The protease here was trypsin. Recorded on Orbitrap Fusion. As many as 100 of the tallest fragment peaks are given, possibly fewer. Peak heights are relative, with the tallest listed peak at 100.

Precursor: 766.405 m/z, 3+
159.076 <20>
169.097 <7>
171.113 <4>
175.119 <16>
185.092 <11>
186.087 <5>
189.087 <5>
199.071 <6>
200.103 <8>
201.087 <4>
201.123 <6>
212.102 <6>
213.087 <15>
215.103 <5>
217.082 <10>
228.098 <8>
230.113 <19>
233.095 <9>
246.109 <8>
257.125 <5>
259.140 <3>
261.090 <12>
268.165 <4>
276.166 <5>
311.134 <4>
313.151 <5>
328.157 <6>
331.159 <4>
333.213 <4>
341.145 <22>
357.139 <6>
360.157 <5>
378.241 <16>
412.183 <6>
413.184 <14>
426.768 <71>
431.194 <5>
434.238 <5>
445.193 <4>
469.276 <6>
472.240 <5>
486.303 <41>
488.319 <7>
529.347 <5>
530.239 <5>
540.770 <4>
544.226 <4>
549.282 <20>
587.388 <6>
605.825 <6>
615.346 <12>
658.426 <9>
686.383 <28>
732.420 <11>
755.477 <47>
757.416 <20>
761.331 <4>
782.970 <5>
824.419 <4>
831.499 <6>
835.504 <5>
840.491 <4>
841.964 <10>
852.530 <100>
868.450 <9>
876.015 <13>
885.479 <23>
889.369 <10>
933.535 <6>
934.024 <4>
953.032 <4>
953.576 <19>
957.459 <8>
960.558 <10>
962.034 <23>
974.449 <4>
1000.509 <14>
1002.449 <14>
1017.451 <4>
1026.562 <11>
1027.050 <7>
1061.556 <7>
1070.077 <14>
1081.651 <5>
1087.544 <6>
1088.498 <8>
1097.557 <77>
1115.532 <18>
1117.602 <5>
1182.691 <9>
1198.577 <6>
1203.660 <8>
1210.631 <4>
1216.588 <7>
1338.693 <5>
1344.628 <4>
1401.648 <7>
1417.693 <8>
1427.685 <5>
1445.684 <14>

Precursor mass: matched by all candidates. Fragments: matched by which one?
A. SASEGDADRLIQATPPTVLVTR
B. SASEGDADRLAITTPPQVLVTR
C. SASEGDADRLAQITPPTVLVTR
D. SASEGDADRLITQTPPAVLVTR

Choice D, SASEGDADRLITQTPPAVLVTR.

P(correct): 99%
Peaks accounted for: 159.076 [b2]; 169.097 [int PA]; 171.113 [int AV]; 175.119 [y1]; 189.087 [int SE-CO]; 199.071 [int SE-H2O]; 201.123 [int VT]; 212.102 [int TQ-H2O]; 217.082 [int SE]; 228.098 [b3-H2O]; 230.113 [int TQ]; 246.109 [b3]; 259.140 [y2-NH3]; 268.165 [int PAV]; 276.166 [y2]; 313.151 [int TQT-H2O]; 331.159 [int TQT]; 357.139 [b4-H2O]; 378.241 [y7²⁺]; 426.768 [y8²⁺]; 488.319 [y4]; 587.388 [y5]; 658.426 [y6]; 755.477 [y7]; 782.970 [y14²⁺]; 831.499 [y15-H2O²⁺]; 835.504 [y8-NH3]; 840.491 [y15²⁺]; 852.530 [y8]; 876.015 [y16²⁺]; 889.369 [b9]; 933.535 [y17²⁺]; 953.032 [y18-H2O²⁺]; 953.576 [y9]; 962.034 [y18²⁺]; 974.449 [a10]; 1002.449 [b10]; 1026.562 [y19²⁺]; 1061.556 [y20-NH3²⁺]; 1070.077 [y20²⁺]; 1081.651 [y10]; 1087.544 [a11]; 1115.532 [b11]; 1182.691 [y11]; 1198.577 [b12-H2O]; 1216.588 [b12]; 1344.628 [b13]; 1417.693 [a14]; 1427.685 [b14-H2O]; 1445.684 [b14]
Probably mixed in: EMVAMAQQAGALPDQAAEPLTR [z=3] - 261.090 [b2]; 360.157 [b3]; 431.194 [b4]; 486.303 [y4]; 615.346 [y5]; 686.383 [y6]; 757.416 [y7]; 761.331 [b7]; 885.479 [y8]; 1000.509 [y9]; 1017.451 [b10]; 1097.557 [y10]; 1338.693 [y13]